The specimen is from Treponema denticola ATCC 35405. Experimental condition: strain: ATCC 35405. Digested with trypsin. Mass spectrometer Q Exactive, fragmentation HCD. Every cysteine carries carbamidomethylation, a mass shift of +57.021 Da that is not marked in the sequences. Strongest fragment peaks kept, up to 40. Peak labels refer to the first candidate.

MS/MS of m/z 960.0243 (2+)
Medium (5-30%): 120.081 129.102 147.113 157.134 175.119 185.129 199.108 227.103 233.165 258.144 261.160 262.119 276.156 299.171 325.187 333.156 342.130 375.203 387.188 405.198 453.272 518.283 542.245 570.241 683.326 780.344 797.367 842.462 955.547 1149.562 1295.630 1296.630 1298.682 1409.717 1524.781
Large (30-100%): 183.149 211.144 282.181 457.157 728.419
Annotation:
- y6, 728.419
- int(PEDD), 457.157
- b3, 282.181
- b2, 185.129
- int(PEDDI), 570.241
- y7, 842.462
- int(PED), 342.130
- y4, 518.283
- a2, 157.134
- y13, 1524.781
- y8, 955.547
- y3-H2O, 387.188
- int(PEDDIL), 683.326
- y1-H2O, 129.102
- y2, 276.156
- int(PILE), 453.272
- y11, 1298.682
- y2-H2O, 258.144
- y3, 405.198
- int(LNP), 325.187
- y12-H2O, 1409.717
- y1, 147.113
ID: ALPIPEDDILNPILEEK (prob. 99%)
Mods: none
Chemical formula: C87H143N19O29
Precursor mass error: +2.2 ppm
Cleavages seen: 11 of 16
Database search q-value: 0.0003
Protein: RNA-binding protein KhpB N-terminal domain-containing protein (TDE_2682, Q73J93)
Residues: 144-160
Observed mass: 1918.034 Da